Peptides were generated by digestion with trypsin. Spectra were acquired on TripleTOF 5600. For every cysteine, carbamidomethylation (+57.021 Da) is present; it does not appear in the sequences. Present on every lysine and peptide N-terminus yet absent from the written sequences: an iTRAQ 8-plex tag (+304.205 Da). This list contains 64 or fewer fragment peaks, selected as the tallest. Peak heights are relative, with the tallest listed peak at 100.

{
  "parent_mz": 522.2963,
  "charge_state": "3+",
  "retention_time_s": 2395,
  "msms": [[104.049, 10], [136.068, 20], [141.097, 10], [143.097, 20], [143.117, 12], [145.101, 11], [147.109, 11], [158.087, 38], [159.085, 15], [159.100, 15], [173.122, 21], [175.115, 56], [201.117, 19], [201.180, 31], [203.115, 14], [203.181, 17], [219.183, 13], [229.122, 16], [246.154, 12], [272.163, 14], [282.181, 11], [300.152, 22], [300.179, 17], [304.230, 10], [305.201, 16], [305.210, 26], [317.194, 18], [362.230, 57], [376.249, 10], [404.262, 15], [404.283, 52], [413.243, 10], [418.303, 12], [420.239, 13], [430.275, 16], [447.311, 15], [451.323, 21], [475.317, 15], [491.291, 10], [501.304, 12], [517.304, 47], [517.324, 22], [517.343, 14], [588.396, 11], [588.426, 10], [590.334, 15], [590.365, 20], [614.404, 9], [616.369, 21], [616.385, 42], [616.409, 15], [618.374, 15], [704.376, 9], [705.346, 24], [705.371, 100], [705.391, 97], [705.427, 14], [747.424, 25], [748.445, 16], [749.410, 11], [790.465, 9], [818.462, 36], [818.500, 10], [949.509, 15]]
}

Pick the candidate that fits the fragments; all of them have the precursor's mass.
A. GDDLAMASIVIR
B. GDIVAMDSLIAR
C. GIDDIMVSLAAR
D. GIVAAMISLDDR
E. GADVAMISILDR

The answer is C.

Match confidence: 0.99
Matched peaks: {"705.371": "b4", "362.230": "b1", "517.304": "y5", "616.385": "y6", "818.462": "b5", "305.210": "whole tag", "747.424": "y7", "317.194": "y3", "300.179": "y6-NH3(2+)", "430.275": "y4", "475.317": "b2", "949.509": "b6", "159.100": "y3(2+)", "590.334": "b3", "246.154": "y2", "413.243": "y4-NH3"}